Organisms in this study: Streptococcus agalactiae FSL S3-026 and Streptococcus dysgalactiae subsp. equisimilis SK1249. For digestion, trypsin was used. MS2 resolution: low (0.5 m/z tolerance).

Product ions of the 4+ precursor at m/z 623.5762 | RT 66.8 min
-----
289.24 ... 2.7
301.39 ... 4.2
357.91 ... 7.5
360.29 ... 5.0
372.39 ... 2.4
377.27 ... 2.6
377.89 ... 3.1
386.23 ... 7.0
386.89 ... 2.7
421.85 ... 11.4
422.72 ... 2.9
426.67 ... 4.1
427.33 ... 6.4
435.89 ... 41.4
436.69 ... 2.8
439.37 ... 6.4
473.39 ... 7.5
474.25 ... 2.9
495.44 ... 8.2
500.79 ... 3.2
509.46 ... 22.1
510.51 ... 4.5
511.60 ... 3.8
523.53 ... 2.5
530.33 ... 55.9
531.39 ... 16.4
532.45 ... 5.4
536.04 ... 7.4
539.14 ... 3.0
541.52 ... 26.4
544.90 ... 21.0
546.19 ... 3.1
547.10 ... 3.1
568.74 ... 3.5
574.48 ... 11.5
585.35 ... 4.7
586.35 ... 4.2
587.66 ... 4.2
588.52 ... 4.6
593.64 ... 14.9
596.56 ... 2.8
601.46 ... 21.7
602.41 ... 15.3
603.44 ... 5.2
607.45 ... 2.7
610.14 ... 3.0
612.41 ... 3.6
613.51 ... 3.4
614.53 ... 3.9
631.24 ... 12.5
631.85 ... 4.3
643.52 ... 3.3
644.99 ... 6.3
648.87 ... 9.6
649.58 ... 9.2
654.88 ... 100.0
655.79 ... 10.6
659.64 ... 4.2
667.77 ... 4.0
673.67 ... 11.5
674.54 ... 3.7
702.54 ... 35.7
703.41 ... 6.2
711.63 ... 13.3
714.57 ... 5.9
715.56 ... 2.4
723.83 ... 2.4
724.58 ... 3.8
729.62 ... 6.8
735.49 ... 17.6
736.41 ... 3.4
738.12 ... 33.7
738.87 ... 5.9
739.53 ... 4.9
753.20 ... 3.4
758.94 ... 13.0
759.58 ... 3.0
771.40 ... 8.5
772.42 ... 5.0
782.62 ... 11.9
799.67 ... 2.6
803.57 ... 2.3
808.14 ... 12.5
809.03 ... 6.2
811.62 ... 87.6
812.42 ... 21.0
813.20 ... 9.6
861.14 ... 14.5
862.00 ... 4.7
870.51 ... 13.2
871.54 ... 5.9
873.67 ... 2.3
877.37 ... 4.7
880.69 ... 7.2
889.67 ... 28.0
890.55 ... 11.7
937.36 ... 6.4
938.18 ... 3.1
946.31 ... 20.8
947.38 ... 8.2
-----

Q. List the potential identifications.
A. GKDNVASVVFADNEPAYLAGIAAAK
P(correct): 0.99

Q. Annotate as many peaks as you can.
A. y3 (289.24), y4 (360.29), y5 (473.39), y6 (530.33), y7 (601.46), y8 (714.57), y14++ (702.54), y15++ (738.12), y16++ (811.62), y17++ (861.14), b6 (585.35), b8 (771.40), b9 (870.51), b9++ (435.89), b10++ (509.46), b11++ (544.90), b16++ (808.14), b17++ (889.67), b18++ (946.31), y5 iso1 (474.25), y6 iso1 (531.39), y8 iso1 (715.56), b9 iso1 (871.54)

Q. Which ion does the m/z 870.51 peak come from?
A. For m/z 870.51, the assignment is b9: the first 9 residues (GKDNVASVV), charge 1+.

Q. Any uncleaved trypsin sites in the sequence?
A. 1 missed, following K2.

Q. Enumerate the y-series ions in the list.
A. y3, y4, y5, y6, y7, y8, y14, y15, y16 and y17.